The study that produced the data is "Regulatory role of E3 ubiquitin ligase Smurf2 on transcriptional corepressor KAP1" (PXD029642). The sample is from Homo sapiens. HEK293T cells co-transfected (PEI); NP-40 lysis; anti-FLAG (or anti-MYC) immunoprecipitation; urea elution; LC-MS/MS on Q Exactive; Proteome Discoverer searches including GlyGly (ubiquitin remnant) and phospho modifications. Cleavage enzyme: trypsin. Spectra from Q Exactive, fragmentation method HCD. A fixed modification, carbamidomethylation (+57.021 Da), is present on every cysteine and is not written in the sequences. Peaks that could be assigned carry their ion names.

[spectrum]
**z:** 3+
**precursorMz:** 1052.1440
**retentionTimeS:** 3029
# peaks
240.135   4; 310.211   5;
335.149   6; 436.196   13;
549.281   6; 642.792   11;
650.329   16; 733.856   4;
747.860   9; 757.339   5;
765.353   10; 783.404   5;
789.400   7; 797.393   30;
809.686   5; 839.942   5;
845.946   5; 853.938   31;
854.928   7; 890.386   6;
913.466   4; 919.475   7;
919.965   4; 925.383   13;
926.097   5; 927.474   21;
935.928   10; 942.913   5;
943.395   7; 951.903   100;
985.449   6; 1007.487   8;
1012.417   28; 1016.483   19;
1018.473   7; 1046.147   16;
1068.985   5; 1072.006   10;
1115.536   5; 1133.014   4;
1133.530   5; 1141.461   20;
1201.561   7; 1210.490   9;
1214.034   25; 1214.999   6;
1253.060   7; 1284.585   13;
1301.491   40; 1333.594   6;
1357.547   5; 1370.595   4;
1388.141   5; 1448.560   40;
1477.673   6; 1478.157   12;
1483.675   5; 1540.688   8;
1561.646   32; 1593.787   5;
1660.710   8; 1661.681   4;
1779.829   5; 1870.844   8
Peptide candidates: no confident match
Observed mass: 3153.410 Da